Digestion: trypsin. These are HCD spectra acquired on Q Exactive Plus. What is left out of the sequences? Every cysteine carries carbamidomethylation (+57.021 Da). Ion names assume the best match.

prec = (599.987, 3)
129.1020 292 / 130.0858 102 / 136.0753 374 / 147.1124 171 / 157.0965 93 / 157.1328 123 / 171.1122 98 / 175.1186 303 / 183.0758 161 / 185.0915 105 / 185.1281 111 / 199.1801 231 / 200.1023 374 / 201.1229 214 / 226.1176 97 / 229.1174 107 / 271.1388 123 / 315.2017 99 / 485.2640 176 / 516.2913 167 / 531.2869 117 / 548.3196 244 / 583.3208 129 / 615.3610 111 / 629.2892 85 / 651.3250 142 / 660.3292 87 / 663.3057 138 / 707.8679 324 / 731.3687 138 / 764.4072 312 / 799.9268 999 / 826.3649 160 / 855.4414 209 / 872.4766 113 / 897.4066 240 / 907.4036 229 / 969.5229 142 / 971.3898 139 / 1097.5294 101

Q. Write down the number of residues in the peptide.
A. Residues: 16.

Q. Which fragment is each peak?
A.
175.1186 y1
531.2869 y4
660.3292 y5
731.3687 y6
651.3250 y11 2+
707.8679 y12 2+
764.4072 y13 2+
799.9268 y14 2+
200.1023 b2
271.1388 b3
855.4414 y15-NH3 2+
183.0758 b2-NH3
157.1328 int AL-CO
171.1122 int GL
185.1281 int AL
201.1229 int EV-CO
229.1174 int EV

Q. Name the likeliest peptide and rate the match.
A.
* AQALLERDGLAEEVQR 99%

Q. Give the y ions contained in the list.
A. y1, y4, y5, y6, y11, y12, y13 and y14.

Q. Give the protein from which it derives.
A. Alpha-internexin (Ina, P46660), residues 162 to 177.

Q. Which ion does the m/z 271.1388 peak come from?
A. m/z 271.1388: b3, the first 3 residues (AQA), charge 1+.